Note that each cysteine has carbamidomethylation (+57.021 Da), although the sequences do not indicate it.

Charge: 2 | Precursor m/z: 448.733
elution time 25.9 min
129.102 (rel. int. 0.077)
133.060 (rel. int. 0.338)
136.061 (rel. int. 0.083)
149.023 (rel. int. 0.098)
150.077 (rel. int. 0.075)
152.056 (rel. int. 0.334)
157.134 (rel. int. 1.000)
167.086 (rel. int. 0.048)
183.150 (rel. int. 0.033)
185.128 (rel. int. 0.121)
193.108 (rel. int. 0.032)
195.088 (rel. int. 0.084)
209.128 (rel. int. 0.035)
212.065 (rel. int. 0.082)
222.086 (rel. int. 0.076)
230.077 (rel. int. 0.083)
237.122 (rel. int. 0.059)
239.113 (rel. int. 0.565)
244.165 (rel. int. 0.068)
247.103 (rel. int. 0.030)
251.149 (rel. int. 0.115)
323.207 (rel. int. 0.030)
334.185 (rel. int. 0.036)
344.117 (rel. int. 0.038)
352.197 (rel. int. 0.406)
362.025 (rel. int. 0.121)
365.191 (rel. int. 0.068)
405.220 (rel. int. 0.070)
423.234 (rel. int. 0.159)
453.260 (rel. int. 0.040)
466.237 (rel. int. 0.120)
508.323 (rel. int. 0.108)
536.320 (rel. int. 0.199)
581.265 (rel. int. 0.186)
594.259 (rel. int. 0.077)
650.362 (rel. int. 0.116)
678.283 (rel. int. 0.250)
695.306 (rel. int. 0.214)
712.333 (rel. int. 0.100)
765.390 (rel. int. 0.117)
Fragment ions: y1 = 133.06, y2 = 247.10, y6 = 712.33, b2 = 185.13, b4 = 423.23, b5 = 536.32, b6 = 650.36, y2-NH3 = 230.08, y3-NH3 = 344.12, y5-NH3 = 594.26, y6-NH3 = 695.31, b4-H2O = 405.22, a2 = 157.13, a5 = 508.32, int. TH = 239.11, int. HL = 251.15, int. ITH-H2O = 334.19, int. ITH = 352.20, int. HLN = 365.19, int. THLN = 466.24
Candidates:
1) AITHLNNN | 99%
Modifications: none; Chemical formula: C37H61N13O13; Share of listed intensity explained: 67%; Protein: Heterogeneous nuclear ribonucleoprotein L (HNRNPL, P14866); Species: Homo sapiens

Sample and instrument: This one is from Homo sapiens. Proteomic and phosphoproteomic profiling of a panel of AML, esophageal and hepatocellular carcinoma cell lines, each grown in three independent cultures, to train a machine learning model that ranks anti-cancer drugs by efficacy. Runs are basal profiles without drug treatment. Conditions of this sample: material: cancer cell line. The digest was prepared with trypsin. These spectra were measured on Q Exactive Plus.